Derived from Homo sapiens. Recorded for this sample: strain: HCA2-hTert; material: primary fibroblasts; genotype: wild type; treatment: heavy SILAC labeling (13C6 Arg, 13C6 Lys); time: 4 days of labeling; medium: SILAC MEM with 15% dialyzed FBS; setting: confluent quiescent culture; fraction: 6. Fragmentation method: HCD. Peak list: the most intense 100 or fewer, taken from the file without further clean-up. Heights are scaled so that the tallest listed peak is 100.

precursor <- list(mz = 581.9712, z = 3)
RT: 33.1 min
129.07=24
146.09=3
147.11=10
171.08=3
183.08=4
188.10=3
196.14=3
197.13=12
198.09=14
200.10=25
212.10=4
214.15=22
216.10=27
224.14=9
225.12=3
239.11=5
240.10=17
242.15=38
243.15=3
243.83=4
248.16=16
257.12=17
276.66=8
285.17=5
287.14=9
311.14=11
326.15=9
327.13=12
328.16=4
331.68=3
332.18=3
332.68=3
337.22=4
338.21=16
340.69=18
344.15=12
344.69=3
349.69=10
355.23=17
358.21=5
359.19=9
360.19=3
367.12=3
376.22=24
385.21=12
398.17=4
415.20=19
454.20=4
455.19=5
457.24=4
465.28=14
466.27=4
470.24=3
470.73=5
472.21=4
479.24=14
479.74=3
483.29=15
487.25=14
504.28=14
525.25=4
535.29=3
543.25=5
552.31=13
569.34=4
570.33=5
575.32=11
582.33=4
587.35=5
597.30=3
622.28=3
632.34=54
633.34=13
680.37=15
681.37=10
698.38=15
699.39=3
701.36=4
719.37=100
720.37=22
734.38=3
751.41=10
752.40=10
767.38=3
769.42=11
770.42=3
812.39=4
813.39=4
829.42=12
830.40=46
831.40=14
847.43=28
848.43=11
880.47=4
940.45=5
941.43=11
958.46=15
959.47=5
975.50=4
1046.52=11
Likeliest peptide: QLLQSQAQQSGAQQTK (99%)
Modifications: none
Molecular formula: C71H122N24O27
Monoisotopic mass: 1742.8911 Da
Precursor mass error: +0.4 ppm
Intensity explained: 77%
Precursor neutral mass: 1742.892 Da
Order not shown by the fragments: Q1-L2
Fragment assignments: 147.11 = y1, 248.16 = y2, 376.22 = y3, 504.28 = y4, 575.32 = y5, 632.34 = y6, 719.37 = y7, 360.19 = y7 2+, 847.43 = y8, 975.50 = y9, 1046.52 = y10, 242.15 = b2, 355.23 = b3, 483.29 = b4, 570.33 = b5, 698.38 = b6, 769.42 = b7, 358.21 = y3-H2O, 359.19 = y3-NH3, 487.25 = y4-NH3, 701.36 = y7-H2O, 829.42 = y8-H2O, 830.40 = y8-NH3, 415.20 = y8-H2O 2+, 958.46 = y9-NH3, 479.24 = y9-H2O 2+, 224.14 = b2-H2O, 225.12 = b2-NH3, 337.22 = b3-H2O, 338.21 = b3-NH3, 465.28 = b4-H2O, 466.27 = b4-NH3, 552.31 = b5-H2O, 680.37 = b6-H2O, 751.41 = b7-H2O, 752.40 = b7-NH3, 214.15 = a2, 129.07 = internal GA, 188.10 = internal QS-CO, 198.09 = internal QS-H2O, 200.10 = internal QA, 216.10 = internal QS, 257.12 = internal QQ, 287.14 = internal SQA, 326.15 = internal QSQ-H2O, 328.16 = internal QAQ, 344.15 = internal QSQ, 457.24 = internal LQSQ, 243.15 = b2 isotope, 479.74 = y9-H2O 2+ isotope, 633.34 = y6 isotope, 699.39 = b6 isotope, 720.37 = y7 isotope, 831.40 = y8-NH3 isotope, 848.43 = y8 isotope, 959.47 = y9-NH3 isotope